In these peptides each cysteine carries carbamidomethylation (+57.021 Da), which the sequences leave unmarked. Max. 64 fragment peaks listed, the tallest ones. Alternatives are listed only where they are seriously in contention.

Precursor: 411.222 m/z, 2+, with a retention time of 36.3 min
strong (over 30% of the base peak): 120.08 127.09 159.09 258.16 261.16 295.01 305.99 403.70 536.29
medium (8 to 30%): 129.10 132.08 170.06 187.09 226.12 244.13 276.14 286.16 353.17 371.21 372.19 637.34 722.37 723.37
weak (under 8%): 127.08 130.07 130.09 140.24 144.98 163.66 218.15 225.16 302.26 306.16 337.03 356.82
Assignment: VWFQNK
Estimated confidence: medium, 80%
Runners-up: something else, very low, 20%
Matched peaks:
y2 261.16
y4 536.29
y5 722.37
b2 286.16
y1-H2O 129.10
y1-NH3 130.09
y2-NH3 244.13
y3-NH3 372.19
y5-NH3^2+ 353.17
a2 258.16
FQ internal 276.14
imm. F 120.08
imm. W 159.09

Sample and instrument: Origin (species): Homo sapiens. The proteins had been digested by trypsin. Spectra were acquired by HCD fragmentation.